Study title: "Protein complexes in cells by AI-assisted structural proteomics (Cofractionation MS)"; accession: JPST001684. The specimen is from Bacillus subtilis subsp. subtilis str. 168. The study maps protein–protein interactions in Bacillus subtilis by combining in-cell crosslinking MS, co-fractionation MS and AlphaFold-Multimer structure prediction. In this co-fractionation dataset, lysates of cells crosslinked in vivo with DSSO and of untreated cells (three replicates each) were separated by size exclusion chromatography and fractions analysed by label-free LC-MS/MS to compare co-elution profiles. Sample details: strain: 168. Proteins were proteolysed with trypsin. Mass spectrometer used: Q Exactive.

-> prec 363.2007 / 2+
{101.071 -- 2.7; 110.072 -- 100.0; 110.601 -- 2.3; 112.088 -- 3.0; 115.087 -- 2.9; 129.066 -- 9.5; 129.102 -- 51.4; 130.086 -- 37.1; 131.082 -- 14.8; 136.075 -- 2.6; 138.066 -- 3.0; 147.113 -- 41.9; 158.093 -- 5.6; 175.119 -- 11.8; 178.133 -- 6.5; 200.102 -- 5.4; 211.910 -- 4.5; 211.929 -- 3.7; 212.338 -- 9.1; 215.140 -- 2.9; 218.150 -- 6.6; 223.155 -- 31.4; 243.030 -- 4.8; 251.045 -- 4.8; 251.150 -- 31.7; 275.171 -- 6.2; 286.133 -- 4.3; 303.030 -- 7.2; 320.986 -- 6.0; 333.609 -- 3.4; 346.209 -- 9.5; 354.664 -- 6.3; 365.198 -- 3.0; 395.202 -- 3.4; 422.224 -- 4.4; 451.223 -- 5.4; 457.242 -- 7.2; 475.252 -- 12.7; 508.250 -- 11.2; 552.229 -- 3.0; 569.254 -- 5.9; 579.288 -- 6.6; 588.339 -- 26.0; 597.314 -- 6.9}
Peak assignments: 147.113 [y1] | 218.150 [y2] | 275.171 [y3] | 346.209 [y4] | 475.252 [y5] | 588.339 [y6] | 251.150 [b2] | 508.250 [b5] | 579.288 [b6] | 129.102 [y1-H2O] | 130.086 [y1-NH3] | 457.242 [y5-H2O] | 223.155 [a2] | 101.071 [int. AG-CO] | 129.066 [int. AG] | 200.102 [int. AGA] | 110.072 [imm. H]
Possible identities:
  HLEAGAK - 0.65
  HIEAGAK - 0.35
Measured neutral mass: 724.387 Da